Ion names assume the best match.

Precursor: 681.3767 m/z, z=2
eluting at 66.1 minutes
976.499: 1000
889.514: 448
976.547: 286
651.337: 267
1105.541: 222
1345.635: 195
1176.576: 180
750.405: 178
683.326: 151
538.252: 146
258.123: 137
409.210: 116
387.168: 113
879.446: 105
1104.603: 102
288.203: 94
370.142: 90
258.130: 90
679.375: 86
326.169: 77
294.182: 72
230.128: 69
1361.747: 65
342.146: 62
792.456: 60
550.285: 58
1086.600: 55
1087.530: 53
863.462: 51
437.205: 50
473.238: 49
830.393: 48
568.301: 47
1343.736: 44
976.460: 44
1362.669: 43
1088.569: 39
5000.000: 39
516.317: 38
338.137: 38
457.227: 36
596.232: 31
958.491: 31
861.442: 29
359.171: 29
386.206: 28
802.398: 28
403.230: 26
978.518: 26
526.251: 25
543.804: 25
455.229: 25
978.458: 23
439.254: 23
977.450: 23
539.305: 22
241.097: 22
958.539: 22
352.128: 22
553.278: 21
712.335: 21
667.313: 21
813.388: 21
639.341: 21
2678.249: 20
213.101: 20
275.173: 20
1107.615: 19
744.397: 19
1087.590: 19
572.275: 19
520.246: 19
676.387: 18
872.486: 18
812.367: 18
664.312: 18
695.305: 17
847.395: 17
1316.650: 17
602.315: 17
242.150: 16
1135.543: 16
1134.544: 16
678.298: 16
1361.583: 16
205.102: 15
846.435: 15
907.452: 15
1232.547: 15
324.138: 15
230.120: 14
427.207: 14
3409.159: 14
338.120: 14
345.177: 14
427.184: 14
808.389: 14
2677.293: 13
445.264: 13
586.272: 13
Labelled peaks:
  288.203 y_2
  403.230 y_3
  516.317 y_4
  679.375 y_5
  792.456 y_6
  889.514 y_7
  445.264 y_7++
  976.547 y_8
  1104.603 y_9
  386.206 b_4
  473.238 b_5
  846.435 b_8
  872.486 y_7-NH3
  958.539 y_8-H2O
  1086.600 y_9-H2O
  1087.590 y_9-NH3
  543.804 y_9-H2O++
  455.229 b_5-H2O
  1361.747 p
  602.315 internal-PIYID
Candidate: SGIQSPIYIDLR (very high)
Mods: none
Elemental formula: C61H100N16O19
Monoisotopic mass: 1360.7351 Da
Backbone bonds with an ion: 8 of 11
Precursor neutral mass: 1360.739 Da
Order not fixed by the main ion series: S1-I3, L11-R12

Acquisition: This one is from Adineta vaga. Conditions of this sample: material: whole animal soluble protein extract. Peptides were generated by digestion with trypsin. Acquisition was done on timsTOF Pro.